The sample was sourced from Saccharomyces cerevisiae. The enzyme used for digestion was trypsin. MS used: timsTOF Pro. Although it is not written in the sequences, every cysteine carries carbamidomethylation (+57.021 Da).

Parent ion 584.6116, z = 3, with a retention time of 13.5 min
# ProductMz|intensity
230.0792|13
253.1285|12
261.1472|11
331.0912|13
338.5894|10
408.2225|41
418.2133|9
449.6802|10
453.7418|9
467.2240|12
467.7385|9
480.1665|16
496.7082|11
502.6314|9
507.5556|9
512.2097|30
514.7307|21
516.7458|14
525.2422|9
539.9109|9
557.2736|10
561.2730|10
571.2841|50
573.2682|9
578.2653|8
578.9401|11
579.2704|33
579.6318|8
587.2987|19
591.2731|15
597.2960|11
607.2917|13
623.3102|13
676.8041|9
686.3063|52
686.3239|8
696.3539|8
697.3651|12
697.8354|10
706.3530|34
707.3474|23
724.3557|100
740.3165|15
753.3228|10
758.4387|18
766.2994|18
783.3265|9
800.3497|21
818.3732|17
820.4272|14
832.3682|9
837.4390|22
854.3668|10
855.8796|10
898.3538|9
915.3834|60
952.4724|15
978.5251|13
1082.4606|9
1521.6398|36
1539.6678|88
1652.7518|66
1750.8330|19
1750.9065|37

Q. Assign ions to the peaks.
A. 408.2225 (y3), 571.2841 (y4), 686.3063 (y5), 800.3497 (y6), 915.3834 (y7), 514.7307 (y8++), 1539.6678 (y13), 1652.7518 (y14), 623.3102 (b6), 724.3557 (b7), 837.4390 (b8), 952.4724 (b9), 591.2731 (b11++), 783.3265 (y6-NH3), 898.3538 (y7-NH3), 449.6802 (y7-NH3++), 1521.6398 (y13-H2O), 818.3732 (y14-NH3++), 706.3530 (b7-H2O), 467.7385 (b9-H2O++), 525.2422 (b10-NH3++), 578.9401 (prec-NH3+++), 467.2240 (internal-LTHD)

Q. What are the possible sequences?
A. VLTHDGTLDNDYFNK (confidence 0.99)

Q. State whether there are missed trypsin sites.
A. No missed sites.

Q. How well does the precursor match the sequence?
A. Theoretical m/z = 584.6127, thus error = -1.9 ppm.